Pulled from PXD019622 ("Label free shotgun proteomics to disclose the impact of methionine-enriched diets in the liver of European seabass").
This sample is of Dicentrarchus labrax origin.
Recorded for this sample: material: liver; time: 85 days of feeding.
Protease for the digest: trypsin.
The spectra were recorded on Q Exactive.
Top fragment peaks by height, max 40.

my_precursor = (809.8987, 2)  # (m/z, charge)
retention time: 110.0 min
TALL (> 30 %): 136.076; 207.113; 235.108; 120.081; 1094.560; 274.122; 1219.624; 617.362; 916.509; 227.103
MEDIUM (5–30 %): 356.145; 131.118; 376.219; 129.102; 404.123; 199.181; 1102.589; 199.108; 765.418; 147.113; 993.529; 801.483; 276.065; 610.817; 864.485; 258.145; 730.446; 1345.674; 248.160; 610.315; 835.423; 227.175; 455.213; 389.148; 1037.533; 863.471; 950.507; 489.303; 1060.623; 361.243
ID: IC[Carbamidomethyl]DQWDALGALTQK
ID confidence: secure
Modified residues: carbamidomethylation on C2; Formula: C70H111N19O23S; Error: +0.5 ppm; Explained intensity: 31%; Observed mass: 1617.783 Da
Peaks accounted for:
y1-H2O: 129.102
y1: 147.113
y2-NH3: 258.145
b2: 274.122
y3: 376.219
b3: 389.148
int(C[Carbamidomethyl]DQ): 404.123
y4: 489.303
y6: 617.362
y7: 730.446
y8: 801.483
y9: 916.509
y10: 1102.589
y12: 1345.674